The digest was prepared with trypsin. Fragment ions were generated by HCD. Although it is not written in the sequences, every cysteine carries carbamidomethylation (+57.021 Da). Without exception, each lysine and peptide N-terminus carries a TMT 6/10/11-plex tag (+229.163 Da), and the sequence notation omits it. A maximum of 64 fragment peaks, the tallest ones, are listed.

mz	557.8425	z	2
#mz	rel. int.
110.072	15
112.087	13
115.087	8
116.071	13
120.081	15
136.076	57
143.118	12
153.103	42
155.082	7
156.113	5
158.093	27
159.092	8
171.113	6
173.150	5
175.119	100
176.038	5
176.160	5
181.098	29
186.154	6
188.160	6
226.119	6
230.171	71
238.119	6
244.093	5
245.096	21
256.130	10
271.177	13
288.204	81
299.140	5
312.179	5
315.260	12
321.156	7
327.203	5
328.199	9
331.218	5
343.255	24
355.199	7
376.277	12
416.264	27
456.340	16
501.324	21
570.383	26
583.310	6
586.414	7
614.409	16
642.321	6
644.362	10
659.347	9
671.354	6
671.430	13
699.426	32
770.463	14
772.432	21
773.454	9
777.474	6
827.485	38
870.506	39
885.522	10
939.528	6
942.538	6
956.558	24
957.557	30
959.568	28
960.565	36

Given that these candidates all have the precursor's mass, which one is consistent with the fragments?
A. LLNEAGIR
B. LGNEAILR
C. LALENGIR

LLNEAGIR, option A. For the b and y ions, the match counts are 11 for A, 5 for B and 6 for C.

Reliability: 99%
Assignments: y1 = 175.12, y2 = 288.20, whole tag = 230.17, b6 = 827.49, b4 = 699.43, y1-NH3 = 158.09, y4 = 416.26, b3 = 570.38, b1 = 343.26, y7 = 772.43, b2 = 456.34, b5 = 770.46, immonium R-NH3 = 112.09, y2-NH3 = 271.18, a4 = 671.43, a1 = 315.26, y6 = 659.35, y3-NH3 = 328.20, y6-NH3 = 642.32